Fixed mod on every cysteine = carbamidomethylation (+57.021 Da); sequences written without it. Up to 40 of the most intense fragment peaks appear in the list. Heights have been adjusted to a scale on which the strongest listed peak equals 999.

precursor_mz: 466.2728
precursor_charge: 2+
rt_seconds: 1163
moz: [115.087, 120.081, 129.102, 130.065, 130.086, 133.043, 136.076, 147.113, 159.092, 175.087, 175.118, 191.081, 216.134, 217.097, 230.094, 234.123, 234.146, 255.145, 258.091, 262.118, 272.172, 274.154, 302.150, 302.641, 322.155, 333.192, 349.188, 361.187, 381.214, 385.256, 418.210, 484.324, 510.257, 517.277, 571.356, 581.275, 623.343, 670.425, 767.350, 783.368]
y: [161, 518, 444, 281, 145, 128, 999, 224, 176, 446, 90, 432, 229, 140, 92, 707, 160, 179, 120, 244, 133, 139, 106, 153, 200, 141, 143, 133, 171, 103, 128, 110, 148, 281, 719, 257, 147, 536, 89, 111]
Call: NFVSVIPR
Probability correct: 99%
Mods: none; Formula: C43H70N12O11; Matched intensity: 37%; Residues the ladder does not order: N1-F2
Peaks accounted for:
F immonium 120.081
y(1) 175.118
a(2) 234.123
y(2)-NH3 255.145
b(2) 262.118
y(2) 272.172
a(3) 333.192
b(3) 361.187
y(3) 385.256
y(4) 484.324
y(5) 571.356
y(6) 670.425

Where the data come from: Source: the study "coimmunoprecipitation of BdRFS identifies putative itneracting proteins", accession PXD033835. The sample was prepared from Brachypodium distachyon. Co-IP eluates run briefly on 12.5% SDS-PAGE, excised as single band, reduced, alkylated, in-gel trypsin digested; nanoLC on C18 PepMap 25 cm, 30 min gradient; Q Exactive HF-X top-15 DDA with HCD. Sample conditions: material: leaf; health: healthy; extract: co-immunoprecipitation eluate, in-gel trypsin digest. enzyme=trypsin. Peptide fragmentation: HCD.